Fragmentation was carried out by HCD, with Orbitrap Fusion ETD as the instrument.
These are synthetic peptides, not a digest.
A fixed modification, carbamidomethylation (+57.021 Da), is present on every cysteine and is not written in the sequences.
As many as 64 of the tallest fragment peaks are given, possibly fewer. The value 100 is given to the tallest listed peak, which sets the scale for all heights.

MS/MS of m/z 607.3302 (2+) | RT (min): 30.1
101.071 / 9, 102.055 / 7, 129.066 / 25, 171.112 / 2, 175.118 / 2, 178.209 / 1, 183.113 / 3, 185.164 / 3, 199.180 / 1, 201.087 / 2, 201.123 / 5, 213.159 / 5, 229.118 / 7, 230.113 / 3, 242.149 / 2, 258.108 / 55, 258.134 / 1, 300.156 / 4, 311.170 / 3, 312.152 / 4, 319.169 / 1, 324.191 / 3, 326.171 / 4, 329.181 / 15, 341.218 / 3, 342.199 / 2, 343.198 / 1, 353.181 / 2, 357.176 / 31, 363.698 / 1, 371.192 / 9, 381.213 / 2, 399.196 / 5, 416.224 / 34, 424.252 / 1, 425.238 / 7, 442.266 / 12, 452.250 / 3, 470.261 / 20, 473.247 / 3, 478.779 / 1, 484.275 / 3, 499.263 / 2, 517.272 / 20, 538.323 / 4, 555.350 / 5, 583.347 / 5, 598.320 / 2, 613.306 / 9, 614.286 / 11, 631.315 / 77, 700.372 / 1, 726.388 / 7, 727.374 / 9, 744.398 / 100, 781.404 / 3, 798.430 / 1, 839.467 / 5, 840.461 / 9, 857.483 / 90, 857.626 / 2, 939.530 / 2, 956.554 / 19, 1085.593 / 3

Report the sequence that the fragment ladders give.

The precursor sits at m/z 607.3302 with charge 2+, so the neutral mass is 1212.646 Da.

y ions, from the C-terminus, starting at water plus a proton (19.018):
y1 175.118: +156.100 = R
y3 319.169: +144.051 = a gap, perhaps G + S
y4 416.224: +97.055 = P
y5 517.272: +101.048 = T
y6 631.315: +114.043 = N
y7 744.398: +113.083 = L/I
y8 857.483: +113.085 = L/I
y9 956.554: +99.071 = V
y10 1085.593: +129.039 = E
Last y ion to MH+: 128.06 = a gap, perhaps Q, or A + G

b ions in order from the N-terminus, measured from a proton (1.007):
b? 129.066: +128.059 = a gap, perhaps Q, or A + G
b? 258.108: +129.042 = E
b? 357.176: +99.068 = V
b? 470.261: +113.085 = L/I
b? 583.347: +113.086 = L/I
b? 798.430: +215.083 = a gap, perhaps N + T, or Q + S

Putting the steps together: (128.059 Da)EVLLNTP(144.051 Da)R. This is not a full sequence. Read L as L or I.

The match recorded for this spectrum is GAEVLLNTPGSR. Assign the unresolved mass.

128.059: GA, 128.059 by calculation
144.051: GS, 144.053 by calculation
The peptide's calculated mass is 1212.646 Da.

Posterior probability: 99%
Peak assignments: 175.118 is y(1); 319.169 is y(3); 416.224 is y(4); 517.272 is y(5); 631.315 is y(6); 744.398 is y(7); 857.483 is y(8); 956.554 is y(9); 478.779 is y(9)^2; 1085.593 is y(10); 129.066 is b(2); 258.108 is b(3); 357.176 is b(4); 470.261 is b(5); 583.347 is b(6); 798.430 is b(8); 399.196 is y(4)-17; 499.263 is y(5)-18; 613.306 is y(6)-18; 614.286 is y(6)-17; 726.388 is y(7)-18; 727.374 is y(7)-17; 363.698 is y(7)-18^2; 839.467 is y(8)-18; 840.461 is y(8)-17; 939.530 is y(9)-17; 452.250 is b(5)-18; 781.404 is b(8)-17; 101.071 is a(2); 230.113 is a(3); 329.181 is a(4); 442.266 is a(5); 555.350 is a(6); 598.320 is prec-18^2; 185.164 is VL-28 internal; 201.087 is AE internal; 201.123 is EV-28 internal; 213.159 is VL internal; 229.118 is EV internal; 300.156 is AEV internal; 324.191 is EVL-18 internal; 341.218 is LLN internal; 342.199 is EVL internal; 102.055 is immonium E; 343.198 is EVL internal M+1